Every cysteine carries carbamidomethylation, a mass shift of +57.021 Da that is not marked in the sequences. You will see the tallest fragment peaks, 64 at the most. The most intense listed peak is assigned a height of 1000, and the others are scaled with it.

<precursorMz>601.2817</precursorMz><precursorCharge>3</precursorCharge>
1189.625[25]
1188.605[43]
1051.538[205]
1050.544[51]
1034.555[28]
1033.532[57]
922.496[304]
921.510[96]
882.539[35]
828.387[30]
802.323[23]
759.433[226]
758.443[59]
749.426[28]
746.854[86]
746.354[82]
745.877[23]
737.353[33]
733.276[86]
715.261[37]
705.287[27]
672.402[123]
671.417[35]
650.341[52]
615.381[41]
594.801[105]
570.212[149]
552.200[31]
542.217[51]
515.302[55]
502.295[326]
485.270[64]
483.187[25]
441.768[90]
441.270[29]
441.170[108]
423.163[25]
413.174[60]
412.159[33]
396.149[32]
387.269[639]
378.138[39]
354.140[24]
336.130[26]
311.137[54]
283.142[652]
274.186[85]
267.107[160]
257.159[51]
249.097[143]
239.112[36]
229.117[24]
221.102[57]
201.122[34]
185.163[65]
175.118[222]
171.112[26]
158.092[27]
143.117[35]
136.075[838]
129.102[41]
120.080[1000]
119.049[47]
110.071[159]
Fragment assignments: Imm-H 110.071 | Imm-F 120.080 | Imm-Y 136.075 | internal GL-CO 143.117 | y1-NH3+ 158.092 | internal GL 171.112 | y1+ 175.118 | internal LN[+0.9840]-CO 201.122 | internal LN[+0.9840] 229.117 | internal EH-CO 239.112 | internal EH-H2O 249.097 | y2-NH3+ 257.159 | internal EH 267.107 | y2+ 274.186 | a2+ 283.142 | b2+ 311.137 | internal SEH-H2O 336.130 | internal SEH 354.140 | internal EHE-H2O 378.138 | y3+ 387.269 | internal EHE 396.149 | internal SSEH 441.170 | internal LN[+0.9840]IV 441.270 | y4-NH3+ 485.270 | y4+ 502.295 | y10++ 594.801 | y5+ 615.381 | y6+ 672.402 | y13-H2O++ 737.353 | y13++ 746.354 | y13++ 13C 746.854 | y7+ 759.433 | y8+ 922.496 | y9-H2O+ 1033.532 | y9+ 1051.538 | y10+ 1188.605
Hits: {"FYSSEHEYSGLN[+0.9840]IVR": 0.99}
Elemental formula: C81H116N20O27 | Monoisotopic mass: 1800.8319 Da | Precursor mass error: -4.8 ppm | Intensity explained: 82% | Bonds covered: 11 of 14 | Protein: UBX domain-containing protein 2B (UBXN2B, Q14CS0) | Residues: 64-78 | Measured neutral mass: 1800.823 Da | Residues whose order the peaks leave open: F1-Y2, S3-E5

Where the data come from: Biological source: Homo sapiens. Proteins were digested with trypsin. Ions fragmented via HCD.